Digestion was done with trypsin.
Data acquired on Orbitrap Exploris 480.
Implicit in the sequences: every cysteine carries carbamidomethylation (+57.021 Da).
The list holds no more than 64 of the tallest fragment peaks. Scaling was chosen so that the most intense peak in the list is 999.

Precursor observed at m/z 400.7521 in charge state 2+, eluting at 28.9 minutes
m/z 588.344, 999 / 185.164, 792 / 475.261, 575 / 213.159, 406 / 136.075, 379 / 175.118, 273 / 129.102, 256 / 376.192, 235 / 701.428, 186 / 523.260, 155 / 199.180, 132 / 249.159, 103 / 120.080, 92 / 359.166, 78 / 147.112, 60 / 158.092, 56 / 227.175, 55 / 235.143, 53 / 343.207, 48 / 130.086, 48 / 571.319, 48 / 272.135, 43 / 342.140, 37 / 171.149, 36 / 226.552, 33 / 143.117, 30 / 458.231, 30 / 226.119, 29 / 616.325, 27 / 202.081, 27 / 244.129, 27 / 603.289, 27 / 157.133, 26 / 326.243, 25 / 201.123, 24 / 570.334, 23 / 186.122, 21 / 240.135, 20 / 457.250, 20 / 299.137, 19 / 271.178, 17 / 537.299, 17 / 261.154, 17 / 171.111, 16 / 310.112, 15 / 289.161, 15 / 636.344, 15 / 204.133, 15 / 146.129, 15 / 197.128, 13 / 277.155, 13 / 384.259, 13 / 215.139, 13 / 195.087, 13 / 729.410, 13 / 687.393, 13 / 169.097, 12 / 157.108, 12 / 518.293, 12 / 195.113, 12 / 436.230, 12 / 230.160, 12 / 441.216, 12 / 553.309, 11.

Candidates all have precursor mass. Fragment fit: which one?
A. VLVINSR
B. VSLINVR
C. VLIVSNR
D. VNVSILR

Option: C; peptide: VLIVSNR. How many b and y ions does each candidate match? 5 for A, 2 for B, 8 for C and 2 for D.

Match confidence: very high
Interpreted peaks: 588.34 = y5; 185.16 = a2; 475.26 = y4; 213.16 = b2; 175.12 = y1; 376.19 = y3; 701.43 = y6; 199.18 = LI-CO internal; 359.17 = y3-NH3; 158.09 = y1-NH3; 227.18 = LI internal; 571.32 = y5-NH3; 272.14 = y2-NH3; 458.23 = y4-NH3; 202.08 = SN internal; 326.24 = b3; 570.33 = y5-H2O; 457.25 = y4-H2O; 289.16 = y2; 157.11 = y1-H2O